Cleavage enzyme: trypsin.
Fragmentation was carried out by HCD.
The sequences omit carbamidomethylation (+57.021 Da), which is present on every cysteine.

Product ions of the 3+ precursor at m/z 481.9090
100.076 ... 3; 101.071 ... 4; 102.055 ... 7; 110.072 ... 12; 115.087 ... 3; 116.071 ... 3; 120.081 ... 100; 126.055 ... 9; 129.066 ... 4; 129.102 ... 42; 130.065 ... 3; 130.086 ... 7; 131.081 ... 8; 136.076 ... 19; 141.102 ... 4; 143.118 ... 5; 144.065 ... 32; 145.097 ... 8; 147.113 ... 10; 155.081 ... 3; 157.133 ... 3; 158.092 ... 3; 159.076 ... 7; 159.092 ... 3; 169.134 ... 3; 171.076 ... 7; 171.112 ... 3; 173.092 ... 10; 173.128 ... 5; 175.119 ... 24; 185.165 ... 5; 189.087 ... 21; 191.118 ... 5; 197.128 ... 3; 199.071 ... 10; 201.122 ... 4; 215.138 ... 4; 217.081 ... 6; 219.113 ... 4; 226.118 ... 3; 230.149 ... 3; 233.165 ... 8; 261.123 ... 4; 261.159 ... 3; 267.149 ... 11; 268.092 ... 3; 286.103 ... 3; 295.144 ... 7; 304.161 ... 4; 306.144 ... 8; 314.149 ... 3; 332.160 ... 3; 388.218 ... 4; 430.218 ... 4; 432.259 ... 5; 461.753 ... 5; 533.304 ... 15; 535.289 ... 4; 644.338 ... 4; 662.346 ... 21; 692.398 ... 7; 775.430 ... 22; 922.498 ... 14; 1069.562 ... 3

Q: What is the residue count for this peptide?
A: The peptide has 12 residues.

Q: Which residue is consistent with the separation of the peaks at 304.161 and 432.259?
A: gap=128.098; residue=lysine (K); residue mass=128.095

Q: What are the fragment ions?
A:
175.119  y1 +R
304.161  y2 +E
432.259  y3 +K
533.304  y4 +T
662.346  y5 +E
775.430  y6 +L
388.218  y6^2
922.498  y7 +F
461.753  y7^2
1069.562  y8 +F
535.289  y8^2
217.081  b2 +DT
158.092  y1-17
644.338  y5-18
199.071  b2-18
286.103  b3-18
189.087  a2
131.081  internal SA-28
159.076  internal SA
191.118  internal AF-28
219.113  internal AF
230.149  internal TK
233.165  internal FL-28
261.159  internal FL
267.149  internal FF-28
295.144  internal FF
306.144  internal SAF
102.055  Imm-E
120.081  Imm-F

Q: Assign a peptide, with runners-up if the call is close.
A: DTSAFFLETKER
Certainty: almost certain, 99%
Also possible: nothing close

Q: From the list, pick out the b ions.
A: b2.